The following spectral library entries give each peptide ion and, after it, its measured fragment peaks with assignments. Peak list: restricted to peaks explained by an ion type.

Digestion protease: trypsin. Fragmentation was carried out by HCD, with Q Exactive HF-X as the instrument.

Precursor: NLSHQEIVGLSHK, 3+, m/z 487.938
{822.420, 19} "b7"
{709.334, 55} "b6"
{640.385, 47} "y6"
{617.837, 20} "y11^2+"
{541.316, 100} "y5"
{371.208, 23} "y3"
{284.175, 20} "y2"
{228.137, 31} "b2"
{200.141, 78} "a2"
{147.115, 43} "y1"
{130.088, 25} "y1-NH3"
{129.104, 79} "y1-H2O"
{110.073, 40} "imm. H"
{101.073, 19} "imm. Q"
Chance of being right: 99%

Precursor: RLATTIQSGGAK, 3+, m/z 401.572
{656.420, 16} "b6"
{547.291, 52} "y6"
{543.332, 100} "b5"
{530.264, 48} "y6-NH3"
{529.279, 24} "y6-H2O"
{525.321, 46} "b5-H2O"
{515.341, 18} "a5"
{424.273, 16} "b4-H2O"
{419.231, 56} "y5"
{332.197, 17} "y4"
{147.115, 26} "y1"
{130.088, 17} "y1-NH3"
{129.104, 88} "y1-H2O"
{101.072, 29} "imm. Q"
Chance of being right: 99%

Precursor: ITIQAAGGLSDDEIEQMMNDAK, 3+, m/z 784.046
{1271.625, 26} "b13"
{1079.501, 25} "y9"
{966.414, 100} "y8"
{948.401, 19} "y8-H2O"
{837.369, 43} "y7"
{825.493, 17} "b9"
{820.343, 30} "y7-NH3"
{712.414, 18} "b8"
{709.309, 63} "y6"
{694.396, 17} "b8-H2O"
{578.267, 70} "y5"
{527.326, 16} "b5"
{447.225, 53} "y4"
{333.181, 24} "y3"
{318.097, 18} "int(SDD)"
{310.216, 23} "b3-H2O"
{245.079, 28} "int(DE)"
{243.136, 16} "int(EI)"
{242.153, 17} "int(IQ)"
{218.153, 39} "y2"
{215.142, 32} "b2"
{147.115, 41} "y1"
{130.088, 20} "y1-NH3"
{129.104, 73} "y1-H2O"
{104.055, 18} "imm. M"
{102.057, 37} "imm. E"
{101.072, 20} "imm. Q"
Chance of being right: 99%

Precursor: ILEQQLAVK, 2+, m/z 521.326
{815.471, 86} "y7"
{797.465, 9} "y7-H2O"
{686.429, 23} "y6"
{558.369, 10} "y5"
{430.306, 10} "y4"
{317.223, 15} "y3"
{243.136, 9} "int(LE)"
{227.178, 38} "b2"
{215.142, 12} "int(LE-CO)"
{199.183, 100} "a2"
{147.115, 21} "y1"
{130.088, 11} "y1-NH3"
{129.104, 21} "y1-H2O"
Chance of being right: 99%

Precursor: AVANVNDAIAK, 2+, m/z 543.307
{915.501, 38} "y9"
{844.464, 26} "y8"
{730.417, 19} "y7"
{631.350, 35} "y6"
{517.306, 17} "y5"
{402.278, 18} "y4"
{218.153, 22} "y2"
{171.115, 60} "b2"
{147.115, 37} "y1"
{143.120, 87} "a2"
{130.088, 18} "y1-NH3"
{129.104, 100} "y1-H2O"
Chance of being right: 99%